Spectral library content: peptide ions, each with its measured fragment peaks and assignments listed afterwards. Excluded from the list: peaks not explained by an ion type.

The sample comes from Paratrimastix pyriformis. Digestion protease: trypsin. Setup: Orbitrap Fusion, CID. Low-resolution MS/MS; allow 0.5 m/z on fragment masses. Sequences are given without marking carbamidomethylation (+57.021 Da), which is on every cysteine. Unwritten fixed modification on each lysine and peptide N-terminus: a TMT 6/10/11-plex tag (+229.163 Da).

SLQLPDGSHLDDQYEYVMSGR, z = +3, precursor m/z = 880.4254
430.27 136 b2
450.19 336 y4
530.40 135 a3
549.24 163 y5
558.33 780 b3
559.47 255 b3 isotope
582.73 480 b9^2+
639.35 271 b10^2+
643.46 223 a4
671.44 863 b4
672.50 215 b4 isotope
697.02 782 b11^2+
712.35 546 y6
713.23 168 y6 isotope
754.46 999 b12^2+
806.99 498 y13^2+
818.77 782 b13^2+
841.32 477 y7
842.43 167 y7 isotope
900.24 305 b14^2+
922.58 144 b7-H2O
940.60 170 b7
964.47 424 b15^2+
985.27 441 y17^2+
1004.52 553 y8
1005.49 285 y8 isotope
1009.54 227 b8-H2O
1027.57 597 b8
1028.70 325 b8 isotope
1046.35 574 b16^2+
1132.63 457 y9
1133.61 386 y9 isotope
1247.67 425 y10
1248.71 347 y10 isotope
1362.67 962 y11
1363.65 661 y11 isotope
1475.76 386 y12
Certainty: 0.99

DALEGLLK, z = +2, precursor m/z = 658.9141
345.23 671 b1
376.32 970 y1
388.26 173 a2
416.32 570 b2
489.38 642 y2
501.38 248 a3
529.32 999 b3
602.53 271 y3
640.32 164 b4-H2O
649.90 973 parent-H2O^2+
715.32 355 b5
788.51 648 y5
828.42 633 b6
901.64 339 y6
941.48 546 b7
972.66 659 y7
Certainty: 0.98

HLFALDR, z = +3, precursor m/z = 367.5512
120.06 247 imm(F)
175.25 127 y1
184.13 28 b1^2+
240.70 125 b2^2+
290.20 95 y2
311.25 189 y5^2+
314.27 388 b3^2+
339.25 204 a1
349.75 336 b4^2+
403.27 322 y3
404.17 18 y3 isotope
463.86 152 b6^2+
474.29 999 y4
475.32 74 y4 isotope
480.37 529 b2
481.33 60 b2 isotope
621.34 258 y5
622.29 32 y5 isotope
627.42 40 b3
698.54 31 b4
Certainty: 0.99

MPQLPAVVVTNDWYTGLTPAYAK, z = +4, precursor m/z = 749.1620
376.26 250 y1
390.02 715 y5^2+
447.34 427 y2
610.43 296 y3
699.49 502 b4
778.42 999 y5
779.37 600 y5 isotope
841.28 234 b13^2+
864.87 252 y13^2+
915.52 235 y14^2+
966.72 775 b7
967.56 286 b7 isotope
992.85 465 y7 or b16-H2O^2+
1058.34 350 b17^2+
1108.80 679 b18^2+
Certainty: 0.99